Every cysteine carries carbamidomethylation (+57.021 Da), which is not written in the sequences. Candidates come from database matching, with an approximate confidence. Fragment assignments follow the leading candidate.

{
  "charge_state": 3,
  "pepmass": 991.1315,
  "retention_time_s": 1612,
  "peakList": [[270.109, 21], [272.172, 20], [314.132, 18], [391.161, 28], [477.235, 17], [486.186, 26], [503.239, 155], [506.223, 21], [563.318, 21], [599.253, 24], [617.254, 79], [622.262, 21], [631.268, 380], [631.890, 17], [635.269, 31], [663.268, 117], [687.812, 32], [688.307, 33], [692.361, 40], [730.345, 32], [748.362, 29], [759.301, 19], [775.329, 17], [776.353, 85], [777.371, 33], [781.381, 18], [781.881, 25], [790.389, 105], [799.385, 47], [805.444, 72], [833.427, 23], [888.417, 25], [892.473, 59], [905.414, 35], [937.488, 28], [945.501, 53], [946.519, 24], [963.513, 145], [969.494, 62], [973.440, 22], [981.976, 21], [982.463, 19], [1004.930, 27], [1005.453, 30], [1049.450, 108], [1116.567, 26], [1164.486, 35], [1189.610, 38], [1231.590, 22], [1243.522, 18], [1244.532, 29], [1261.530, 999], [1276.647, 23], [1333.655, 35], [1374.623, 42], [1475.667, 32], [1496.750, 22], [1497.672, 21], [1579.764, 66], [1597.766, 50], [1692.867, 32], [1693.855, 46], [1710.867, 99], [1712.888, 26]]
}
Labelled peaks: 1261.530 [y11]; 631.268 [y11++]; 503.239 [y4]; 963.513 [b9]; 663.268 [y5]; 1049.450 [y9]; 790.389 [b15-H2O++]; 1710.867 [b16]; 776.353 [y6]; 805.444 [b7]; 1579.764 [b15-H2O]; 892.473 [b8]; 945.501 [b9-H2O]; 1597.766 [b15]; 799.385 [b15++]; 1693.855 [b16-NH3]; 1374.623 [y12]; 692.361 [b6]; 1189.610 [b11]; 1333.655 [b13]; 905.414 [y7]; 1164.486 [y10]; 1692.867 [b16-H2O]; 687.812 [y12++]; 1475.667 [y13]; 635.269 [internal PESGYT]; 1004.930 [y18++]; 486.186 [internal PDGSE]; 1276.647 [b12]; 1496.750 [b14]; 981.976 [b19-NH3++]; 563.318 [b5]; 270.109 [internal PDG]; 622.262 [y11-H2O++]; 1243.522 [y11-H2O]; 314.132 [internal PES]; 477.235 [internal IYAE]
Top candidate: SKIYAELSAPESGYTIPDGSELCPACR
Reliability: 99%
Modifications: only the fixed ones; Monoisotopic mass: 2970.3739 Da; Precursor mass error: -0.4 ppm; Matched intensity: 81%; Cleavages seen: 17 of 26; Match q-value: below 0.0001; Neutral mass: 2970.373 Da

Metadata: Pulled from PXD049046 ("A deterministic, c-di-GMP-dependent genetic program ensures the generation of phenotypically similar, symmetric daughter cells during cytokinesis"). The specimen is from Myxococcus xanthus. Recorded for this sample: material: cells; treatment: biotin 100 µM and cephalexin 35 µg/ml; time: 4 h; medium: 1% CTT liquid medium; extract: streptavidin enrichment of biotinylated proteins, on-bead tryptic digest. For digestion, trypsin was used. Instrument: Orbitrap Exploris 480; fragmentation: HCD.